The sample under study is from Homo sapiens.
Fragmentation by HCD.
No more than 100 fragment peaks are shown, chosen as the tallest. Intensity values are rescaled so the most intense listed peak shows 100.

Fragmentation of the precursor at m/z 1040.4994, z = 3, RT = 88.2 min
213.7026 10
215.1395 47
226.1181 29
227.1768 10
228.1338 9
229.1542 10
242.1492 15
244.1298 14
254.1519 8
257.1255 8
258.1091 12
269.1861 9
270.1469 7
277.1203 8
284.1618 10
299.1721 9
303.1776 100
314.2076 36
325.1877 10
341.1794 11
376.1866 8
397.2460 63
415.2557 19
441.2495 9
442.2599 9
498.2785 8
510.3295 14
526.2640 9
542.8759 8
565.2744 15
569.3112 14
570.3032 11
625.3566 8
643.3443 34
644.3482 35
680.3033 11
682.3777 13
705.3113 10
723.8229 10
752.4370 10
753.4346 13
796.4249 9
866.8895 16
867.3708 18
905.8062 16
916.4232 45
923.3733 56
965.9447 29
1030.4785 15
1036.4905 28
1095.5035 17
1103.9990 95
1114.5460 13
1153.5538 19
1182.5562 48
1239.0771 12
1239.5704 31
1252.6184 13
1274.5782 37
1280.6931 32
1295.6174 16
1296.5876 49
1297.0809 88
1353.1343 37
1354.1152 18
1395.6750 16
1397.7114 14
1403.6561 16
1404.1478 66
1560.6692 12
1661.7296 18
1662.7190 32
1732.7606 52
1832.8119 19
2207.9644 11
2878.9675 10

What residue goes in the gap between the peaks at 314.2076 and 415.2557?
Difference 101.0481, in line with threonine (T) (residue mass 101.0477).

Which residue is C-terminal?
Arginine, written R.

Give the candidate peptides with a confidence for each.
1) SLLTIDNGVFEVVATNGDTHLGGEDFDQR (99%)

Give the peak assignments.
303.1776 (y2) | 565.2744 (y4) | 680.3033 (y5) | 923.3733 (y8) | 1274.5782 (y11) | 723.8229 (y13^2) | 1560.6692 (y14) | 1661.7296 (y15) | 1732.7606 (y16) | 866.8895 (y16^2) | 916.4232 (y17^2) | 965.9447 (y18^2) | 1030.4785 (y19^2) | 1103.9990 (y20^2) | 1153.5538 (y21^2) | 1239.0771 (y23^2) | 1296.5876 (y24^2) | 1353.1343 (y25^2) | 1403.6561 (y26^2) | 314.2076 (b3) | 415.2557 (b4) | 1095.5035 (y20-NH3^2) | 397.2460 (b4-H2O) | 510.3295 (b5-H2O) | 625.3566 (b6-H2O) | 796.4249 (b8-H2O) | 215.1395 (int. LT) | 227.1768 (int. LL) | 228.1338 (int. LGG) | 277.1203 (int. FE) | 376.1866 (int. VFE) | 1239.5704 (y23^2 iso1) | 1297.0809 (y24^2 iso1) | 1662.7190 (y15 iso1)

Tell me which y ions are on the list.
y2, y4, y5, y8, y11, y13, y14, y15, y16, y17, y18, y19, y20, y21, y23, y24, y25 and y26.